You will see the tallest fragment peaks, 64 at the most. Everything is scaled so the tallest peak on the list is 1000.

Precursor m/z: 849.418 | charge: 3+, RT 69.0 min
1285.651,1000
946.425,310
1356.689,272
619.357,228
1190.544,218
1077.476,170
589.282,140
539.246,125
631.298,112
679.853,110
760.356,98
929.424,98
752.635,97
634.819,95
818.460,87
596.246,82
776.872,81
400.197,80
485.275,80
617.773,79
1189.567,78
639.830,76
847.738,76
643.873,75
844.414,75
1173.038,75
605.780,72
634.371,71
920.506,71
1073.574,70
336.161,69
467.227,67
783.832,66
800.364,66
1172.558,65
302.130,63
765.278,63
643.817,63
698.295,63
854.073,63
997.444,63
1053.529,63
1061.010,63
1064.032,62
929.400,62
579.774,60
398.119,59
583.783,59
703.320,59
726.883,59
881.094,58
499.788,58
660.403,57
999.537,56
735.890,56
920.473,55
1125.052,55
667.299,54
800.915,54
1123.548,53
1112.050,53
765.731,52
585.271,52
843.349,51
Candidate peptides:
1. INSETQSWMLAPDGPTQAPSFLR (90%)
Mods: none; Matched intensity: 45%; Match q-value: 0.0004; Protein match: Calcineurin-like phosphoesterase domain-containing protein (CHLRE_17g718800v5, A0A2K3CQ45); Protein's organism: Chlamydomonas reinhardtii
Explained peaks: y5 619.357, y12-NH3++ 634.819, y14-NH3++ 726.883, b7 760.356, y15++ 800.915, y7 818.460, b8-NH3 929.400, b8 946.425, y9-NH3 999.537, y10 1073.574, b9 1077.476, b10-H2O 1172.558, b10 1190.544, y12 1285.651, y13 1356.689

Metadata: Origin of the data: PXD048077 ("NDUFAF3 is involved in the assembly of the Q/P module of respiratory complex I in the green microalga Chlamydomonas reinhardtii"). The sample was sourced from Chlamydomonas reinhardtii. Sample details: material: purified mitochondria; extract: immunoprecipitation eluate. Digestion was done with trypsin. Spectra from Q Exactive.